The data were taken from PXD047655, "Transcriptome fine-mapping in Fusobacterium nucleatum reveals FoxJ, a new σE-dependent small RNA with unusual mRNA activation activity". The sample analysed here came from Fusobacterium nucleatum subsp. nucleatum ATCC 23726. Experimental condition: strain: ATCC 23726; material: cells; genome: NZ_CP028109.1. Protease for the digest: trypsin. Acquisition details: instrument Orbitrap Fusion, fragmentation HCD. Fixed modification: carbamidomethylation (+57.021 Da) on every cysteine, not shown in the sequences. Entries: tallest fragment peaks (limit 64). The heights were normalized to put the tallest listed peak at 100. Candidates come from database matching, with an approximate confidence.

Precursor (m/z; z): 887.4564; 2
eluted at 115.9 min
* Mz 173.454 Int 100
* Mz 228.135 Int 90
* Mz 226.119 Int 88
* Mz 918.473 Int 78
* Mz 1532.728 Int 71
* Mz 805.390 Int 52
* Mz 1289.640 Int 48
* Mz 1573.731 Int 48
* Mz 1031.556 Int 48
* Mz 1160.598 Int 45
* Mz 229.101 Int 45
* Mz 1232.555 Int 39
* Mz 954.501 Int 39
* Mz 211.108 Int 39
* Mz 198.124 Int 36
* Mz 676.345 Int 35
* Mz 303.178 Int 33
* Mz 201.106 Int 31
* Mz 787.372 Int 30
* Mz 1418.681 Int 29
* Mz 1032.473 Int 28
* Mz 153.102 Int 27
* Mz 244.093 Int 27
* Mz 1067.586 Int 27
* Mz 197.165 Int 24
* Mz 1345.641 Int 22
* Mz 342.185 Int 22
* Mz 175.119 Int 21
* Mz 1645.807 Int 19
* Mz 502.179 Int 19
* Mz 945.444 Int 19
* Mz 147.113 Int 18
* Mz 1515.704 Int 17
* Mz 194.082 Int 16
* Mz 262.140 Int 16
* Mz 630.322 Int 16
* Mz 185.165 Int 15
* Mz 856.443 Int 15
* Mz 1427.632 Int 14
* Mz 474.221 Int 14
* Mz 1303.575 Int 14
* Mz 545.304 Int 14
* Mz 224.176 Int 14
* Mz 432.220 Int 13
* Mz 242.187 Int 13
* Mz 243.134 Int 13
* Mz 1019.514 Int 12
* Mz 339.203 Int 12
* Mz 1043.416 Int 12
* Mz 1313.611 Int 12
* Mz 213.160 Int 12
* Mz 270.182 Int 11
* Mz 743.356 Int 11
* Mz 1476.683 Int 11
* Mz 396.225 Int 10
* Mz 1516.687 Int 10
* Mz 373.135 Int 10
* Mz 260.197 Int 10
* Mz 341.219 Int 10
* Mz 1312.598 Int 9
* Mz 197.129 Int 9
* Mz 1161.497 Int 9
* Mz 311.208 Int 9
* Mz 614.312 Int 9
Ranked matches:
  KINEEEILEMLEGAR [almost certain]
Modifications: none
Theoretical neutral mass: 1772.8978 Da
Matched intensity: 39%
From protein: Nitroreductase family protein (HMPREF0397_0979, D5RCP4)
Taxon: Fusobacterium nucleatum
Neutral mass: 1772.898 Da
What each peak is:
* Mz 173.454 Int 100 [unassigned]
* Mz 228.135 Int 90 [unassigned]
* Mz 226.119 Int 88 [unassigned]
* Mz 918.473 Int 78 [y8]
* Mz 1532.728 Int 71 [y13]
* Mz 805.390 Int 52 [y7]
* Mz 1289.640 Int 48 [y11]
* Mz 1573.731 Int 48 [unassigned]
* Mz 1031.556 Int 48 [y9]
* Mz 1160.598 Int 45 [y10]
* Mz 229.101 Int 45 [unassigned]
* Mz 1232.555 Int 39 [unassigned]
* Mz 954.501 Int 39 [unassigned]
* Mz 211.108 Int 39 [unassigned]
* Mz 198.124 Int 36 [unassigned]
* Mz 676.345 Int 35 [y6]
* Mz 303.178 Int 33 [y3]
* Mz 201.106 Int 31 [unassigned]
* Mz 787.372 Int 30 [y7-H2O]
* Mz 1418.681 Int 29 [y12]
* Mz 1032.473 Int 28 [unassigned]
* Mz 153.102 Int 27 [unassigned]
* Mz 244.093 Int 27 [unassigned]
* Mz 1067.586 Int 27 [unassigned]
* Mz 197.165 Int 24 [unassigned]
* Mz 1345.641 Int 22 [unassigned]
* Mz 342.185 Int 22 [unassigned]
* Mz 175.119 Int 21 [y1]
* Mz 1645.807 Int 19 [y14]
* Mz 502.179 Int 19 [internal NEEE]
* Mz 945.444 Int 19 [unassigned]
* Mz 147.113 Int 18 [unassigned]
* Mz 1515.704 Int 17 [y13-NH3]
* Mz 194.082 Int 16 [unassigned]
* Mz 262.140 Int 16 [unassigned]
* Mz 630.322 Int 16 [unassigned]
* Mz 185.165 Int 15 [unassigned]
* Mz 856.443 Int 15 [b7]
* Mz 1427.632 Int 14 [unassigned]
* Mz 474.221 Int 14 [unassigned]
* Mz 1303.575 Int 14 [unassigned]
* Mz 545.304 Int 14 [y5]
* Mz 224.176 Int 14 [b2-H2O]
* Mz 432.220 Int 13 [y4]
* Mz 242.187 Int 13 [b2]
* Mz 243.134 Int 13 [unassigned]
* Mz 1019.514 Int 12 [unassigned]
* Mz 339.203 Int 12 [b3-NH3]
* Mz 1043.416 Int 12 [unassigned]
* Mz 1313.611 Int 12 [unassigned]
* Mz 213.160 Int 12 [unassigned]
* Mz 270.182 Int 11 [unassigned]
* Mz 743.356 Int 11 [b6]
* Mz 1476.683 Int 11 [unassigned]
* Mz 396.225 Int 10 [unassigned]
* Mz 1516.687 Int 10 [unassigned]
* Mz 373.135 Int 10 [internal NEE]
* Mz 260.197 Int 10 [unassigned]
* Mz 341.219 Int 10 [unassigned]
* Mz 1312.598 Int 9 [unassigned]
* Mz 197.129 Int 9 [unassigned]
* Mz 1161.497 Int 9 [unassigned]
* Mz 311.208 Int 9 [unassigned]
* Mz 614.312 Int 9 [b5]